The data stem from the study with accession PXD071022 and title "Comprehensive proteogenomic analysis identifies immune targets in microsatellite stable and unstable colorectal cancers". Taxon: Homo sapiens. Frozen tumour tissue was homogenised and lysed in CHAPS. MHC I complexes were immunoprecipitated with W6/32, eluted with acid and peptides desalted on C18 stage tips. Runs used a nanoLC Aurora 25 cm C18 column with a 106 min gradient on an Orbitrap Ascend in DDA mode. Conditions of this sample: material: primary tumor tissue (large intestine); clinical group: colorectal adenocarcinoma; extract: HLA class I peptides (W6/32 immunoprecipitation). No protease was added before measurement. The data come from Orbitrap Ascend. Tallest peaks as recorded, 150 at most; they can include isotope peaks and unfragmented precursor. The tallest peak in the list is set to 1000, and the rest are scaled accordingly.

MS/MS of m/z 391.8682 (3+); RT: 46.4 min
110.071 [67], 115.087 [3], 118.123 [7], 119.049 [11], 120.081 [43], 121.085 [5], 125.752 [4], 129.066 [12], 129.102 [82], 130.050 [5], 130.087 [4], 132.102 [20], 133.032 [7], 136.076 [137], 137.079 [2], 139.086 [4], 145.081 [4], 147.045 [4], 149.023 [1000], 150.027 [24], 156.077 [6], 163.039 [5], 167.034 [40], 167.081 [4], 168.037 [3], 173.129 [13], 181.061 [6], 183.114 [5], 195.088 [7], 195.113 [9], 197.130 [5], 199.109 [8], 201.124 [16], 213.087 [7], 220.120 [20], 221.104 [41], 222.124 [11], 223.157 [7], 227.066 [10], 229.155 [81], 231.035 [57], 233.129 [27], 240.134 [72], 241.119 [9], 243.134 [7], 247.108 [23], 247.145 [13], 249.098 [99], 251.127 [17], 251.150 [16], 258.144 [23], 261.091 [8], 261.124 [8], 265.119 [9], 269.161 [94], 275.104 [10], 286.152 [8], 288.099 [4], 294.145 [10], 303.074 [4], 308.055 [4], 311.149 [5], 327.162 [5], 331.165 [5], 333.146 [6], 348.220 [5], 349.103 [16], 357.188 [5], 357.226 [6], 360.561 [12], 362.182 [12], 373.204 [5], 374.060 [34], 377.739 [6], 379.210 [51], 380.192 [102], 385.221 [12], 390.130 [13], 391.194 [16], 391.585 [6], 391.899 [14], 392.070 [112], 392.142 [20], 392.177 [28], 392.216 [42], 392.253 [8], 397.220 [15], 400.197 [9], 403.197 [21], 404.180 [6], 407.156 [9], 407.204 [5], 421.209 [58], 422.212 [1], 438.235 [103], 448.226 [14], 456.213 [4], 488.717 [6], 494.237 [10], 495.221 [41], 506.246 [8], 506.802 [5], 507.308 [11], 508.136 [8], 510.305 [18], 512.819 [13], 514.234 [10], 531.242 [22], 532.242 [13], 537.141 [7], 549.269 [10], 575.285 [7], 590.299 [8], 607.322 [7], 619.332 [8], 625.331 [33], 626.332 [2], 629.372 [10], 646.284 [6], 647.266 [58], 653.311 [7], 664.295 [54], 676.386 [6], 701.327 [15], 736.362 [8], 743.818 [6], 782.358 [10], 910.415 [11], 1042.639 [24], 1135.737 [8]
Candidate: KEYQDLQHL, very strong, 99%
PTMs: none
Monoisotopic mass: 1172.5826 Da
Intensity explained: 26%
Bond coverage: 7 of 8
Source protein: Asialoglycoprotein receptor 1 (ASGR1, P07306)
Organism: Homo sapiens
Measured neutral mass: 1172.583 Da
Fragment matches:
136.076,imm(Y)
380.192,y3-NH3
269.161,y2
240.134,b2-H2O
110.071,imm(H)
421.209,b3
647.266,b5-NH3
664.295,b5
379.210,y3-H2O
625.331,y5
258.144,b2
403.197,b3-H2O
132.102,y1
510.305,y4
251.150,y2-H2O
397.220,y3
247.145,y4-NH3++
494.237,internal DLQH
549.269,b4
241.119,b2-NH3
407.156,internal YQD
736.362,y6-NH3
607.322,y5-H2O
646.284,b5-H2O
404.180,b3-NH3
137.079,imm(Y) isotope
626.332,y5 isotope
422.212,b3 isotope